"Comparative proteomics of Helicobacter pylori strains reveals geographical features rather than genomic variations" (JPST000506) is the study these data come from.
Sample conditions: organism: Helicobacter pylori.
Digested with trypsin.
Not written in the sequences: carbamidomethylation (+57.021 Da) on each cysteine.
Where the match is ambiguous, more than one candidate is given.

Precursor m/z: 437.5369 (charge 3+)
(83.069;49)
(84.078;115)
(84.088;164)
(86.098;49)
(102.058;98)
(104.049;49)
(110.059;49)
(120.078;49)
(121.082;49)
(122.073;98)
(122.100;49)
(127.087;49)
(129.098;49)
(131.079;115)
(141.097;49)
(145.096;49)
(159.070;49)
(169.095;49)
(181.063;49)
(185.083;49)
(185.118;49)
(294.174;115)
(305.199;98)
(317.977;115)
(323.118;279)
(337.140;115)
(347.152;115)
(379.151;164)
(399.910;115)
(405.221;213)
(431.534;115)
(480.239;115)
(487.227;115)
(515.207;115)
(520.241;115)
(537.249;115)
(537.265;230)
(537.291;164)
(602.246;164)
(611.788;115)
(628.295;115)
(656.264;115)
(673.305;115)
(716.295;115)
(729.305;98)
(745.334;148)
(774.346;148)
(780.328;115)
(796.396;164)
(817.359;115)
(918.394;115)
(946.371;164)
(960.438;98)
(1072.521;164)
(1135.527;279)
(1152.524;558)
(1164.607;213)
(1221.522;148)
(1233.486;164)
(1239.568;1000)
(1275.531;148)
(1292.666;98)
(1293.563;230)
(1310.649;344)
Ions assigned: 294.17: y2 | 537.27: y4 | 1152.52: y9 | 1239.57: y10 | 159.07: b2 | 673.31: b6 | 337.14: b6^2 | 774.35: b7 | 405.22: y3-H2O | 520.24: y4-NH3 | 1135.53: y9-NH3 | 1221.52: y10-H2O | 611.79: y10-NH3^2 | 656.26: b6-NH3 | 379.15: b7-NH3^2 | 131.08: a2 | 431.53: parent-H2O^3 | 487.23: SERN internal | 84.08: immonium K-NH3 | 102.06: immonium E | 120.08: immonium F
Possible identities:
#1 ASERNDTNEFK - confident
Modifications: none
Calculated mass: 1309.5899 Da
Mass error: -0.8 ppm
Explained intensity: 45%
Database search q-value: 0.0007
Organism: Helicobacter pylori
Neutral mass: 1309.589 Da
Residues the ladder does not order: E3-D6, N8-E9, F10-K11